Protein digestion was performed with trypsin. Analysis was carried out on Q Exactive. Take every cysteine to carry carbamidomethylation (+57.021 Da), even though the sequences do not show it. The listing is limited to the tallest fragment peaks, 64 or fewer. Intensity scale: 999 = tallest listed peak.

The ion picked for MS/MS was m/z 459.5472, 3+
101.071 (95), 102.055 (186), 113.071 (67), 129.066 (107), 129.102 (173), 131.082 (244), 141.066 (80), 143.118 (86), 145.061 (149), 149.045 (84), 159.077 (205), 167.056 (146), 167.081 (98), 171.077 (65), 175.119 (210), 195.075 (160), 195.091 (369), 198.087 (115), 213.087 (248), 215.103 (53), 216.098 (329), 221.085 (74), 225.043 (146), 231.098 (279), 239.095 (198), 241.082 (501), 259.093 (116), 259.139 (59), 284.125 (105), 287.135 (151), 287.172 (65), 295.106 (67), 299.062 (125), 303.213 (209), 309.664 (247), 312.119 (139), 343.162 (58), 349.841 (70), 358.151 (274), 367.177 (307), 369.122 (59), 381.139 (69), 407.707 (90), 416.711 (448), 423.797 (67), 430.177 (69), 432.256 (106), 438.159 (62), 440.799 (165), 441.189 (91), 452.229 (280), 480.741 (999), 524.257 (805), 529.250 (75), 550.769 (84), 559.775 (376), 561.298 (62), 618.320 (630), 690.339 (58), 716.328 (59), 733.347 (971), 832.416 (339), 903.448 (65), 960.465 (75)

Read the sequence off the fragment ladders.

Given a precursor m/z of 459.5472 and a charge of 3+, the neutral mass equals 1375.620 Da.

y series, read from the C-terminus, beginning at water plus a proton (19.018):
y1 175.119: +156.101 = R
y2 303.213: +128.094 = K
y3 432.256: +129.043 = E
y4 561.298: +129.042 = E
y5 618.320: +57.022 = G
y6 733.347: +115.027 = possibly D
y7 832.416: +99.069 = V
y8 903.448: +71.032 = A
y9 960.465: +57.017 = G
Going from the last y ion to the whole peptide (MH+): 416.16 = residues left unassigned

Sequence with mass gaps: {416.16}GAV{115.027}GEEKR.

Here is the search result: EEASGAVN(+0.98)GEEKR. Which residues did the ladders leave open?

The gap of 416.16 is EEAS, calculated 416.154.
The gap of 115.027 is N(+0.98), calculated 115.027.
Calculated mass 1375.622 Da; observed 1375.620 Da.

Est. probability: 99%
Matched peaks: 175.119 y1 +R, 303.213 y2 +K, 432.256 y3 +E, 561.298 y4 +E, 618.320 y5 +G, 309.664 y5 2+, 733.347 y6 +N(+0.98), 367.177 y6 2+, 832.416 y7 +V, 416.711 y7 2+, 903.448 y8 +A, 452.229 y8 2+, 960.465 y9 +G, 480.741 y9 2+, 524.257 y10 2+ +S, 349.841 y10 3+, 559.775 y11 2+ +A, 259.093 b2 +EE, 407.707 y7-H2O 2+, 550.769 y11-H2O 2+, 241.082 b2-H2O, 312.119 b3-H2O, 102.055 a1, 231.098 a2, 101.071 GA-CO internal, 129.066 GA internal, 131.082 AS-CO internal, 141.066 AS-H2O internal, 145.061 SG internal, 159.077 AS internal, 198.087 ASG-H2O internal, 215.103 VN(+0.98) internal, 216.098 ASG internal, 287.135 ASGA internal, 343.162 GAVN(+0.98) internal